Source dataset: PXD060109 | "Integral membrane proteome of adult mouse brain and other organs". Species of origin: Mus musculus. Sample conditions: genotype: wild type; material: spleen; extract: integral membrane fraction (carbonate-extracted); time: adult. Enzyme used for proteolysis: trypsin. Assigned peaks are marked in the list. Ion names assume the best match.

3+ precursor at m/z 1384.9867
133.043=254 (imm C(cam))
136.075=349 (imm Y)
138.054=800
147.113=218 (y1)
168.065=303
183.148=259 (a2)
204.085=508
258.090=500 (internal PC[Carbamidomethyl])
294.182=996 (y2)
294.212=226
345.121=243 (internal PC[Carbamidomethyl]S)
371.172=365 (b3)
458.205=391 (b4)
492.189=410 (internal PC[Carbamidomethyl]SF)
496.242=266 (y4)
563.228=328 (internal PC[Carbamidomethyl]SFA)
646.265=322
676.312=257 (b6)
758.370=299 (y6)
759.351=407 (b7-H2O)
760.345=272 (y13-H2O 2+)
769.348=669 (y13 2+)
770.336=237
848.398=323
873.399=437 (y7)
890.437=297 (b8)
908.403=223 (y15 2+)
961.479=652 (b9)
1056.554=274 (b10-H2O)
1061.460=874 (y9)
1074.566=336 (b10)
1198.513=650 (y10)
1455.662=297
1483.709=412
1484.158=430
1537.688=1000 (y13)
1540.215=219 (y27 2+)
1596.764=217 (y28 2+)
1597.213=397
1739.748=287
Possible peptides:
#1 LPC[Carbamidomethyl]SFATLALLGSYTIQSELGDYDPELHGMDYVSDFK (prob. 0.90)
Calculated mass: 4151.9384 Da
Error: -0.0 ppm
Explained intensity: 72%
Backbone bonds with an ion: 15 of 36
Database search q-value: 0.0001
Precursor neutral mass: 4151.938 Da